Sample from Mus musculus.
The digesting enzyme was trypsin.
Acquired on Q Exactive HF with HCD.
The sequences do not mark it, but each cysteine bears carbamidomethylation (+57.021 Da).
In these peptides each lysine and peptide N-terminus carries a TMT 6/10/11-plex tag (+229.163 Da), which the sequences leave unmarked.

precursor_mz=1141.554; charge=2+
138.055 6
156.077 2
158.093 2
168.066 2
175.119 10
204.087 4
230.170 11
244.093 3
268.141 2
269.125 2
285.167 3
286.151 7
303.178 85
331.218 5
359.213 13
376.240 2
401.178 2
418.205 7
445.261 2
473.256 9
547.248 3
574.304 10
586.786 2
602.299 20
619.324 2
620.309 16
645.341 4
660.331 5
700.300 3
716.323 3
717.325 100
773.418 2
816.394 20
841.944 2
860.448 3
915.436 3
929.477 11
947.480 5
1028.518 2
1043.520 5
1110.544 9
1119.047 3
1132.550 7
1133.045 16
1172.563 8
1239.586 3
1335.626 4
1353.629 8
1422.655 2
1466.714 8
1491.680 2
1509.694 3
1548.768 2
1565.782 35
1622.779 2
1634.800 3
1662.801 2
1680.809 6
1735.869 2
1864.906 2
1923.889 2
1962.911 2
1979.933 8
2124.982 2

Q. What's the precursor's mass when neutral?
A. Take the m/z, subtract 1.00728, multiply what remains by 2, and you get 2281.093 Da.

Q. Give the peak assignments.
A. 175.119 -> y1 +R, 303.178 -> y2 +Q, 418.205 -> y3 +D, 547.248 -> y4 +E, 660.331 -> y5 +L, 773.418 -> y6 +I, 860.448 -> y7 +S, 947.480 -> y8 +S, 1110.544 -> y9 +Y, 1239.586 -> y10 +E, 1353.629 -> y11 +N, 1466.714 -> y12 +I, 1565.782 -> y13 +V, 1680.809 -> y14 +N[Deamidated], 1923.889 -> y16 +NE, 359.213 -> b1 +E, 473.256 -> b2 +N, 602.299 -> b3 +E, 717.325 -> b4 +N[Deamidated], 816.394 -> b5 +V, 929.477 -> b6 +I, 1043.520 -> b7 +N, 1172.563 -> b8 +E, 1335.626 -> b9 +Y, 1422.655 -> b10 +S, 1509.694 -> b11 +S, 1622.779 -> b12 +I, 1735.869 -> b13 +L, 1864.906 -> b14 +E, 1979.933 -> b15 +D, 158.093 -> y1-NH3, 285.167 -> y2-H2O, 286.151 -> y2-NH3, 401.178 -> y3-NH3, 1548.768 -> y13-NH3, 1662.801 -> y14-H2O, 700.300 -> b4-NH3, 1491.680 -> b11-H2O, 1962.911 -> b15-NH3, 331.218 -> a1, 445.261 -> a2, 574.304 -> a3, 1132.550 -> p-H2O^2, 1133.045 -> p-NH3^2, 244.093 -> int NE, 230.170 -> whole tag

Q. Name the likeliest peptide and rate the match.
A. ENEN[Deamidated]VINEYSSILEDQR
Estimated confidence: 0.99

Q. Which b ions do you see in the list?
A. b1, b2, b3, b4, b5, b6, b7, b8, b9, b10, b11, b12, b13, b14 and b15.

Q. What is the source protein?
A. Fibrinogen beta chain (Fgb, Q8K0E8), residues 154 to 170.